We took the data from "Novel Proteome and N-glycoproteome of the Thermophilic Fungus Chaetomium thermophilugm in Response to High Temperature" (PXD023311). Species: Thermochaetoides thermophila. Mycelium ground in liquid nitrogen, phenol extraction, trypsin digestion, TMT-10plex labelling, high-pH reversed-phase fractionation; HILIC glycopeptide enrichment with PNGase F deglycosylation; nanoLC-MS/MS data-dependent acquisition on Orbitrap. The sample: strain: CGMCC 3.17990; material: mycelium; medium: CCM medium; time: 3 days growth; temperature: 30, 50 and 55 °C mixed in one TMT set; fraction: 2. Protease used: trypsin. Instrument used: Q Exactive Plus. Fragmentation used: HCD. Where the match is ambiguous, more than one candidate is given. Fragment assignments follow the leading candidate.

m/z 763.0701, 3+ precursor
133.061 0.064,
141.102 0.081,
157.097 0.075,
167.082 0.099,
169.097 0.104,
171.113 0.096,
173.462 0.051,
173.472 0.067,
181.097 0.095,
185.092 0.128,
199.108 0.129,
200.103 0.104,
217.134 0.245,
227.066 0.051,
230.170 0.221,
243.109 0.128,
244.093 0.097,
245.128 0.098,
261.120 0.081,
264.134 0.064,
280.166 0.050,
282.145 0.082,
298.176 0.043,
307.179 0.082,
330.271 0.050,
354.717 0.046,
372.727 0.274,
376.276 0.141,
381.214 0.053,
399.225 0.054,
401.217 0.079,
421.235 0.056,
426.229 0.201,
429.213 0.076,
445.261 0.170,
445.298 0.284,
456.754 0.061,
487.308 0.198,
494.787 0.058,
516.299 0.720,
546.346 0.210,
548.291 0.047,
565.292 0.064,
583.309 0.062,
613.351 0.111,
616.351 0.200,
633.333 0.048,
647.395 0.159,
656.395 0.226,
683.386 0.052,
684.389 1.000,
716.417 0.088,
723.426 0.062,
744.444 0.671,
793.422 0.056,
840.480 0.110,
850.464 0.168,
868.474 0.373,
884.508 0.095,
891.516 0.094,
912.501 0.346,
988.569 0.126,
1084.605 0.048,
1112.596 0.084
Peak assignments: y1 at 133.06 | cleaved tag at 230.17 | y2-H2O at 243.11 | y2-NH3 at 244.09 | y2 at 261.12 | a1 at 330.27 | b5 2+ at 421.24 | b6 2+ at 456.75 | b2 at 487.31 | b3 at 616.35 | a6 at 884.51 | b6 at 912.50
Plausible peptides:
* K(tmt)EEQPAPTVTTTITTGAAQN [tentative, 55%]
* (tmt)-KEEQPAPTVTTTITTGAAQN [speculative, 25%]
* anything else [speculative, 20%]
The peaks do not settle the modification site.
Measured neutral mass: 2286.188 Da